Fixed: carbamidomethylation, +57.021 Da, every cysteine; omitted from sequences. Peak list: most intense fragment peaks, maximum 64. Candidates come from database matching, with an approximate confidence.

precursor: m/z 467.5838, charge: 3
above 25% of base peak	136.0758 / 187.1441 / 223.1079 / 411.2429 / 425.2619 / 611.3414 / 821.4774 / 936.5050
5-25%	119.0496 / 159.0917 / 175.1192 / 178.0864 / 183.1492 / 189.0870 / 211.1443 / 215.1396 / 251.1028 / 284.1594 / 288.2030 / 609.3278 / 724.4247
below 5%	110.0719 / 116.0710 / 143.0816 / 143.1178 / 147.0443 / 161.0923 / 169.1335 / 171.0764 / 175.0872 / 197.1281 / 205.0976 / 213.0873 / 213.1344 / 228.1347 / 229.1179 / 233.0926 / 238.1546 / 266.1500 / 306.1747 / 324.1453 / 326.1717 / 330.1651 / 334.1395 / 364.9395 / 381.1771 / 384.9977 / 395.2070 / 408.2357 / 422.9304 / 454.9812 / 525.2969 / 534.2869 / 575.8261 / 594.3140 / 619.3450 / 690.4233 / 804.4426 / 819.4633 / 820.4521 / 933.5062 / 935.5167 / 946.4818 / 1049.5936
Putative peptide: YSTIN[+0.9840]PLWHIR, 99%
Molecular formula: C66H97N17O17
Calculated mass: 1399.7248 Da
Precursor error: +3.4 ppm
Cleavages seen: 9 of 10
Source protein: Glycosyltransferase 8 domain-containing protein 2 (GLT8D2, Q9H1C3)
Residues whose order the peaks leave open: Y1-S2
Peak annotations:
110.0719	imm(H)
136.0758	imm(Y)
159.0917	imm(W)
161.0923	int. ST-CO
171.0764	int. ST-H2O
175.1192	y1
183.1492	int. PL-CO
187.1441	int. TI-CO
189.0870	int. ST
197.1281	int. TI-H2O
211.1443	int. PL
213.0873	int. N[+0.9840]P
213.1344	y3++
215.1396	int. TI
223.1079	a2
229.1179	int. IN[+0.9840]
233.0926	b2-H2O
251.1028	b2
288.2030	y2
306.1747	y4++
324.1453	int. WH
326.1717	int. IN[+0.9840]P
330.1651	int. TIN[+0.9840]
334.1395	b3-H2O
408.2357	y3-NH3
411.2429	y6++
425.2619	y3
525.2969	y8++
575.8261	y9++
594.3140	y4-NH3
611.3414	y4
724.4247	y5
821.4774	y6
936.5050	y7
1049.5936	y8

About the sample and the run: Biological source: Homo sapiens. The digestion used trypsin. Frag. method: HCD.